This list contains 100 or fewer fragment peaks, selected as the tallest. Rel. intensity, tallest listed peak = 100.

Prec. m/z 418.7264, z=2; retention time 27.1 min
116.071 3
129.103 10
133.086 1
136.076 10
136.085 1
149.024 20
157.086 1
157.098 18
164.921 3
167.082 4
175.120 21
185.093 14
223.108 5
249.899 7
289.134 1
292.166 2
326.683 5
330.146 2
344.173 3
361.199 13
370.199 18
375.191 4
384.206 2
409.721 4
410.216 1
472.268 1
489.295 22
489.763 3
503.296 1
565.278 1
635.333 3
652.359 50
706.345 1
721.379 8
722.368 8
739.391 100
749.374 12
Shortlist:
1. PSYKWR (99%)
Mods: none
Bond coverage: 5 of 5
Observed mass: 835.438 Da
Assigned peaks:
ion	m/z
y5	739.391
y4	652.359
y3	489.295
y1	175.120
y5(2+)	370.199
a2	157.098
b2	185.093
y2	361.199
Y immonium	136.076
y5-18	721.379
y5-17	722.368
y4(2+)	326.683
b2-18	167.082
parent-18(2+)	409.721
y2-17	344.173
y4-17	635.333
int. YK	292.166
b3-18	330.146
parent-17(2+)	410.216
y3-17	472.268
int. SYKW	565.278

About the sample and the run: The material is from Homo sapiens. Fragmented using HCD.